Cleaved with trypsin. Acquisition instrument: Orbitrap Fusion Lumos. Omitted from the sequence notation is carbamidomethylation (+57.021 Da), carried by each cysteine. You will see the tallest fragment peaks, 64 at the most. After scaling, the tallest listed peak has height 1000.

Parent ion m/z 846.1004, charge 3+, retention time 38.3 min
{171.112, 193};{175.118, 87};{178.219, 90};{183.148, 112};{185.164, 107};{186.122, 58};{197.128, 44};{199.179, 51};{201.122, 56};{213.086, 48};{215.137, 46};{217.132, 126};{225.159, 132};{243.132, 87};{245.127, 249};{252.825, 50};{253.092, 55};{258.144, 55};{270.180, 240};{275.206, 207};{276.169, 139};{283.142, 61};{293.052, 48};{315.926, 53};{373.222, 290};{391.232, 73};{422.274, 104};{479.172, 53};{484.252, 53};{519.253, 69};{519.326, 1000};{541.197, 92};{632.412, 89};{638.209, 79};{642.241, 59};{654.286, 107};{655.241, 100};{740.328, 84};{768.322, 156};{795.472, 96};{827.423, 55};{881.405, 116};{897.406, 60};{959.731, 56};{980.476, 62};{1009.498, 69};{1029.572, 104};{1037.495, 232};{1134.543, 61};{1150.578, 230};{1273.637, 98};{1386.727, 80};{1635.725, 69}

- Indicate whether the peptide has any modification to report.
  None to report.

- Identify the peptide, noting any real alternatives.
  {"IGVISNSHDNIIEDSFYIPFKK": "99%"}

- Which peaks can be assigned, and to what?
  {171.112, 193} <b2>;{175.118, 87} <?>;{178.219, 90} <?>;{183.148, 112} <?>;{185.164, 107} <?>;{186.122, 58} <?>;{197.128, 44} <?>;{199.179, 51} <?>;{201.122, 56} <internal IS>;{213.086, 48} <?>;{215.137, 46} <internal IE-CO>;{217.132, 126} <internal PF-CO>;{225.159, 132} <?>;{243.132, 87} <internal IE>;{245.127, 249} <internal PF>;{252.825, 50} <?>;{253.092, 55} <internal HD>;{258.144, 55} <?>;{270.180, 240} <b3>;{275.206, 207} <y2>;{276.169, 139} <internal FK>;{283.142, 61} <?>;{293.052, 48} <?>;{315.926, 53} <?>;{373.222, 290} <internal PFK>;{391.232, 73} <?>;{422.274, 104} <y3>;{479.172, 53} <internal EDSF>;{484.252, 53} <?>;{519.253, 69} <b10^2>;{519.326, 1000} <y4>;{541.197, 92} <?>;{632.412, 89} <y5>;{638.209, 79} <?>;{642.241, 59} <?>;{654.286, 107} <?>;{655.241, 100} <?>;{740.328, 84} <?>;{768.322, 156} <?>;{795.472, 96} <y6>;{827.423, 55} <?>;{881.405, 116} <?>;{897.406, 60} <?>;{959.731, 56} <?>;{980.476, 62} <?>;{1009.498, 69} <b18^2>;{1029.572, 104} <y8>;{1037.495, 232} <b10>;{1134.543, 61} <?>;{1150.578, 230} <b11>;{1273.637, 98} <y10>;{1386.727, 80} <y11>;{1635.725, 69} <?>

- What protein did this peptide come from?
  NADPH-dependent FMN reductase (Fjoh_1183, A5FKQ7), residues 110 to 131.

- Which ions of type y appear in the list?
  y2, y3, y4, y5, y6, y8, y10 and y11.

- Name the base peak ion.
  The peak at m/z 519.326 comes from y4, that is, the last 4 residues (PFKK), charge 1+.

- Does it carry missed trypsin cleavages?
  The peptide has 1, after K21.